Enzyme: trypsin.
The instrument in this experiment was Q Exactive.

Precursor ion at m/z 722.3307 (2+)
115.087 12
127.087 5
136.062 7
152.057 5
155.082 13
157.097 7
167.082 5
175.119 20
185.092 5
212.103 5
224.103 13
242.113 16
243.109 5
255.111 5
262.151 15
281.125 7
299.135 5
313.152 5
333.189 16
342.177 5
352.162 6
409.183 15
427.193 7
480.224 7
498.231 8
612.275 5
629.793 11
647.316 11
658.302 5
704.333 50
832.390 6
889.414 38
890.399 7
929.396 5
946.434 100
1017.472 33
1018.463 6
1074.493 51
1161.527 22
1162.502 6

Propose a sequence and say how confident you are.
AGGPSGAGGQGGQEASR
Probability correct: 99%

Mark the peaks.
internal-GP-CO 127.087, internal-GP 155.082, internal-PS-CO 157.097, internal-PS-H2O 167.082, y1 175.119, internal-PS 185.092, internal-GGP 212.103, internal-GPS-H2O 224.103, internal-GPS 242.113, internal-GGQ 243.109, y2 262.151, internal-GGPS 299.135, internal-PSGA 313.152, y3 333.189, b5-H2O 352.162, b6-H2O 409.183, b6 427.193, b7-H2O 480.224, b7 498.231, b9 612.275, y14 2+ 629.793, y6 647.316, y15 2+ 658.302, y7 704.333, y8 832.390, y9 889.414, y10 946.434, y11 1017.472, y12 1074.493, y13 1161.527

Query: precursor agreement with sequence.
The calculated m/z equals 722.3322; accordingly, the error equals -2.1 ppm.

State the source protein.
DsDNA-binding protein PDCD5 (NCU02156, Q7SER0), residues 30 to 46.

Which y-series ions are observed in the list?
y1, y2, y3, y6, y7, y8, y9, y10, y11, y12, y13, y14 and y15.